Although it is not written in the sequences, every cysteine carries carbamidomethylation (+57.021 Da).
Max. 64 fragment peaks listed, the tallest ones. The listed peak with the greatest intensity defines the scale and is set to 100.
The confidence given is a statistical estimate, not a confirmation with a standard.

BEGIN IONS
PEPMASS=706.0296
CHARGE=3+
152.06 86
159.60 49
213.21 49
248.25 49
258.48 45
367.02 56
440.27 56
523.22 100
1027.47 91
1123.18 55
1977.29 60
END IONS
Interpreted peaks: [(523.22, "y5"), (1027.47, "b9")]
Putative IDs:
1. EQFHATAIEILNLLGDGM[+15.9949]K [uncertain, 60%]
Neutral mass: 2115.067 Da

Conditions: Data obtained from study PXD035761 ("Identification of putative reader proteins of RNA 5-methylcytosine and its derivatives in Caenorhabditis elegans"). Species sampled: Caenorhabditis elegans. Sample conditions: material: whole worm lysate, RNA bait pulldown; time: gravid adult; medium: NGM plates with E. coli HB101. The peptides come from proteins digested with trypsin. Tandem mass spectra were obtained on Q Exactive. Where isotope peaks gave a fragment's charge, it was converted to its singly charged m/z.